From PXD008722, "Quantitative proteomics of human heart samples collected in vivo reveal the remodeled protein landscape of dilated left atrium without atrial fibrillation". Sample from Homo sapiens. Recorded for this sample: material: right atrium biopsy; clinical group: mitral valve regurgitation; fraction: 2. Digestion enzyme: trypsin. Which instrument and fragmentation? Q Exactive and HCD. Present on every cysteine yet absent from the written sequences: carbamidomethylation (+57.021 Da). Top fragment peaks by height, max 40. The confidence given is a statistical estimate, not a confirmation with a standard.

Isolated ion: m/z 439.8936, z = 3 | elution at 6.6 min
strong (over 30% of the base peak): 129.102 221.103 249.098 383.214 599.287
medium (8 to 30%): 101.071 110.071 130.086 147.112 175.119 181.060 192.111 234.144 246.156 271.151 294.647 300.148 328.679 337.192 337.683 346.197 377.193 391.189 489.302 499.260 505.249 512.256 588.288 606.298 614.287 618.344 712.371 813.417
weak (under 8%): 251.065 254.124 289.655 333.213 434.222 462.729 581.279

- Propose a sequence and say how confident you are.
  1) (-17.03)-QHKQTLSEHAR (prob. 99%)

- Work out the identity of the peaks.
  m/z 101.071: Imm-Q
m/z 110.071: Imm-H
m/z 175.119: y1+
m/z 192.111: y3++
m/z 221.103: a2+
m/z 246.156: y2+
m/z 249.098: b2+
m/z 294.647: b5-H2O++
m/z 300.148: y5++
m/z 377.193: b3+
m/z 383.214: y3+
m/z 434.222: precursor-NH3+++
m/z 462.729: y8-NH3++
m/z 505.249: b4+
m/z 512.256: y4+
m/z 581.279: y5-H2O+
m/z 588.288: b5-H2O+
m/z 599.287: y5+
m/z 606.298: b5+
m/z 712.371: y6+
m/z 813.417: y7+

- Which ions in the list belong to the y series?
  y1, y2, y3, y4, y5, y6 and y7.

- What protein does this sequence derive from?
  Atypical kinase COQ8A, mitochondrial (COQ8A, Q8NI60), residues 192 to 202.